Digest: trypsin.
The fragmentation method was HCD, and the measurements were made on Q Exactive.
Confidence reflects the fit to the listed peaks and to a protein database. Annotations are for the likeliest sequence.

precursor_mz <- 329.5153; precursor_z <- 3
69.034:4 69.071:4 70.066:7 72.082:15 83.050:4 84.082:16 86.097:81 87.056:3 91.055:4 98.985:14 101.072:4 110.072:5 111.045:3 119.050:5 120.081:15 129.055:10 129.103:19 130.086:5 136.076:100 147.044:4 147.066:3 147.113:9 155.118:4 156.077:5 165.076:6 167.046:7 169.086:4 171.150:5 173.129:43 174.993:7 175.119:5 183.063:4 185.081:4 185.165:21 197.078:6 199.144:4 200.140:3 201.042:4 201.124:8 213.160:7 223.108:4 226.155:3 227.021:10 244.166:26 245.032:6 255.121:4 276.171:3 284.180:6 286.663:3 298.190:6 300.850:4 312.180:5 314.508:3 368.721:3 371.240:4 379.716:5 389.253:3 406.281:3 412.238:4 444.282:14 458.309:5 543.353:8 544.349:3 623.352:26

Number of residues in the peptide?
The peptide has 8 residues.

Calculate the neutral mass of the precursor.
The calculation (m/z − 1.00728) × 3 returns 985.524 Da.

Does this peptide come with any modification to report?
Negative.

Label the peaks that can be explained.
y1 (147.113); y5 (623.352); y5^2 (312.180); y6^2 (368.721); y7^2 (412.238); y1-18 (129.103); y1-17 (130.086); a2 (223.108); K-17 immonium (84.082); L/I immonium (86.097); N immonium (87.056); F immonium (120.081); Y immonium (136.076)

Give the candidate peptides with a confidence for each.
YSISNFKK (0.95)

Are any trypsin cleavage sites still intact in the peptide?
The missed-cleavage count is 1, with no cut after K7.

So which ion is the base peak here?
m/z 136.076 is Y immonium: the immonium ion of tyrosine.

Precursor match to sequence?
The theoretical value, m/z 329.5150, yields a relative error of +0.8 ppm.